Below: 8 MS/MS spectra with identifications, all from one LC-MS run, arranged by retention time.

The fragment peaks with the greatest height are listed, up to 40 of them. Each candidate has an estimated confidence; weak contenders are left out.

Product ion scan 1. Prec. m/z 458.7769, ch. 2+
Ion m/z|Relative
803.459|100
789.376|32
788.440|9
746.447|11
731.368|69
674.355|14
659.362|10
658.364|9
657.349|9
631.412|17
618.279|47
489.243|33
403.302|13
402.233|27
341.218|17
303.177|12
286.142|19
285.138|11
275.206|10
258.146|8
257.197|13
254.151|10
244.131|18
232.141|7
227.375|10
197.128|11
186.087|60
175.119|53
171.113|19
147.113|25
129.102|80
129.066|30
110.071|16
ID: IGDLDKKK (high)
Monoisotopic mass: 915.5389 Da
Residues the ladder does not order: L4-D5
Ion assignments: 129.102: y1-H2O, 147.113: y1, 171.113: b2, 257.197: y2-H2O, 258.146: a3, 275.206: y2, 286.142: b3, 402.233: y7++, 403.302: y3, 631.412: y5, 746.447: y6, 803.459: y7

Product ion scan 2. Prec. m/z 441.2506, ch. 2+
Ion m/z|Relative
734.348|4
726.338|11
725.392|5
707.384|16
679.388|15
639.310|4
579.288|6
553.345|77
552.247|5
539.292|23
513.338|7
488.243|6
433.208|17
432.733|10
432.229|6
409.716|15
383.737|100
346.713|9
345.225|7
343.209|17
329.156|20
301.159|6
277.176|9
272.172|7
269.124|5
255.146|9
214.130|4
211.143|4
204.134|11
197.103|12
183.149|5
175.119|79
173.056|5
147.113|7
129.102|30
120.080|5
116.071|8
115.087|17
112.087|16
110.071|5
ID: DGRPLPAR (high)
Monoisotopic mass: 880.4879 Da
Residues the ladder does not order: P4-L5, P6-A7
Ion assignments: 112.087: immonium R-NH3, 173.056: b2, 175.119: y1, 183.149: internal PL-CO, 211.143: internal PL, 214.130: internal GR, 277.176: y5++, 301.159: a3, 329.156: b3, 343.209: y3, 346.713: y6-NH3++, 383.737: y7++, 432.733: precursor-NH3++, 539.292: b5, 553.345: y5, 679.388: a7, 707.384: b7

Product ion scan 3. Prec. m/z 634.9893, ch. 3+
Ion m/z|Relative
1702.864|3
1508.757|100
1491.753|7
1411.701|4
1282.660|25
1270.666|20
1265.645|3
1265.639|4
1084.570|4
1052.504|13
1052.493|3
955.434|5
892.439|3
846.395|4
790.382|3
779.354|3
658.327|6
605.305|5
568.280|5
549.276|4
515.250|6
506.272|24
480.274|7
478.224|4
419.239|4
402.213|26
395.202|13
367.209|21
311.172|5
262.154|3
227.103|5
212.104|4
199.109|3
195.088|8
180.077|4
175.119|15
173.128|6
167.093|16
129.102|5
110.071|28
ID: SLGHPEPLSNGRPQGNSR (fairly high)
Monoisotopic mass: 1901.9456 Da
Residues the ladder does not order: S1-L2, P7-R12, P13-N16
Ion assignments: 110.071: immonium H, 167.093: internal GH-CO, 173.128: a2, 175.119: y1, 195.088: internal GH, 199.109: internal PE-CO, 227.103: internal PE, 262.154: y2, 367.209: a4, 395.202: b4, 549.276: y15+++, 568.280: y16+++, 658.327: y6, 1265.639: y12-NH3, 1282.660: y12, 1411.701: y13, 1508.757: y14

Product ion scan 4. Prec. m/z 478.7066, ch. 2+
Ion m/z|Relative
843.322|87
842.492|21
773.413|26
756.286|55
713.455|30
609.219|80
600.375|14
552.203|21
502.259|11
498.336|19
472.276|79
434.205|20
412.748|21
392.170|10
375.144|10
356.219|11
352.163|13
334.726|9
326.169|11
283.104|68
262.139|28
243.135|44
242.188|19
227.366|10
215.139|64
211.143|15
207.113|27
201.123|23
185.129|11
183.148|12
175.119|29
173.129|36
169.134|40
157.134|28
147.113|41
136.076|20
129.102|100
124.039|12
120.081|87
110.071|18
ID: ISFGC[Carbamidomethyl]C[Carbamidomethyl]GR (high)
Monoisotopic mass: 955.4004 Da
Residues the ladder does not order: C6-G7
Ion assignments: 120.081: immonium F, 173.129: a2, 175.119: y1, 201.123: b2, 375.144: y3-NH3, 392.170: y3, 552.203: y4, 609.219: y5, 756.286: y6, 843.322: y7
Probable second peptide in the scan: LELKPIDK, 2+, precursor 478.29. Ions: 147.113: y1, 243.135: b2, 262.139: y2, 356.219: b3, 472.276: y4, 600.375: y5, 713.455: y6, 842.492: y7

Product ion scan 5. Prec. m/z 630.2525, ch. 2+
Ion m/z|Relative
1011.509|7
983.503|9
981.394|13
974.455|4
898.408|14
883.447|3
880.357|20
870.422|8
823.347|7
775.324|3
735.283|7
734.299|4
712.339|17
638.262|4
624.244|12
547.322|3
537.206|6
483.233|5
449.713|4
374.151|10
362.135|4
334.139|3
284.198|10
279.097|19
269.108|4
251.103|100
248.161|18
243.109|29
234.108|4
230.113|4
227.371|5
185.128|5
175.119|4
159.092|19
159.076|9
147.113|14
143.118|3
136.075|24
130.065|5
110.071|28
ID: DYTGAQSYMHS (high)
Monoisotopic mass: 1258.4925 Da
Residues the ladder does not order: D1-Y2, A5-Q6, H10-S11
Ion assignments: 110.071: immonium H, 136.075: immonium Y, 159.076: internal TG, 230.113: internal TGA, 243.109: y2, 251.103: a2, 269.108: internal MH, 279.097: b2, 362.135: b3-H2O, 374.151: y3, 537.206: y4, 624.244: y5, 734.299: y6-H2O, 735.283: y6-NH3, 823.347: y7, 880.357: y8, 981.394: y9

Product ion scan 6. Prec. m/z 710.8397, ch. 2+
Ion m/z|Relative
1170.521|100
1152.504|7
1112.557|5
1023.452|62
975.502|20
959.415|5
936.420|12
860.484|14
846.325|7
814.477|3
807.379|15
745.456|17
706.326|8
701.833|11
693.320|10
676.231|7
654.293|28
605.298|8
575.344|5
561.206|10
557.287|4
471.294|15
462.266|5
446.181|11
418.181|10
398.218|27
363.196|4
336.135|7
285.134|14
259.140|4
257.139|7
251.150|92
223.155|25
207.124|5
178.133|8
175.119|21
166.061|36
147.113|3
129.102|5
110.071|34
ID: LHFSETTANNMR (fairly high)
Monoisotopic mass: 1419.6565 Da
Residues the ladder does not order: T7-M11
Ion assignments: 110.071: immonium H, 175.119: y1, 223.155: a2, 251.150: b2, 257.139: internal HF-CO, 285.134: internal HF, 398.218: b3, 654.293: y11++, 701.833: precursor-H2O++, 706.326: y6, 807.379: y7, 936.420: y8, 1023.452: y9, 1152.504: y10-H2O, 1170.521: y10

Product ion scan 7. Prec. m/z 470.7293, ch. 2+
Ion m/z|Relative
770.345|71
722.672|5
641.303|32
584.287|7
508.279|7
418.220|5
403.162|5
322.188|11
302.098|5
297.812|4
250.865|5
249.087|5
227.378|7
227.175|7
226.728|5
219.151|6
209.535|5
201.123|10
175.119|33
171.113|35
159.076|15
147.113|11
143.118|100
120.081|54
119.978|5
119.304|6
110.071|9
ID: AVEGDFFR (high)
Monoisotopic mass: 939.4450 Da
Residues the ladder does not order: A1-V2, D5-F6
Ion assignments: 120.081: immonium F, 143.118: a2, 171.113: b2, 175.119: y1, 302.098: internal EGD, 322.188: y2, 584.287: y4, 641.303: y5, 770.345: y6

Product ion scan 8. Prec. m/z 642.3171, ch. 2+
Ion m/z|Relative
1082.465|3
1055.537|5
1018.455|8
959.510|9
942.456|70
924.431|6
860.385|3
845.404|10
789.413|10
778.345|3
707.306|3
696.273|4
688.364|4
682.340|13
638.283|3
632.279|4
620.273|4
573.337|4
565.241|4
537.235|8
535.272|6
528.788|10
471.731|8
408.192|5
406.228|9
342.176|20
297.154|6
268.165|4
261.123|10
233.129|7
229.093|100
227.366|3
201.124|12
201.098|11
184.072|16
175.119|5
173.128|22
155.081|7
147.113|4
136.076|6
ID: NNIPYFETSAK (high)
Monoisotopic mass: 1282.6194 Da
Residues the ladder does not order: T8-A10
Ion assignments: 136.076: immonium Y, 147.113: y1, 201.098: a2, 201.124: y2-NH3, 229.093: b2, 233.129: internal PY-CO, 261.123: internal PY, 342.176: b3, 406.228: y4, 408.192: internal PYF, 471.731: y8++, 535.272: y5, 537.235: internal PYFE, 638.283: internal PYFET, 682.340: y6, 845.404: y7, 860.385: b7-H2O, 942.456: y8, 1055.537: y9
Probable second peptide in the scan: DIPGLTDTTVPR, 2+, precursor 642.84. Ions: 175.119: y1, 573.337: y5, 688.364: y6, 789.413: y7, 959.510: y9

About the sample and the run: This sample is of Homo sapiens origin. Fractions in SDS/DTT were cleaned with 8 M urea on filter columns, reduced and alkylated, then trypsin-digested overnight. Nano-LC on in-house C18 columns with a 113 min gradient, positive-mode top-15 DDA HCD on an Orbitrap; label-free. Experimental condition: strain: ARPE-19; material: late endosomes; genotype: wild type. Digestion enzyme: trypsin. Spectra from Q Exactive HF.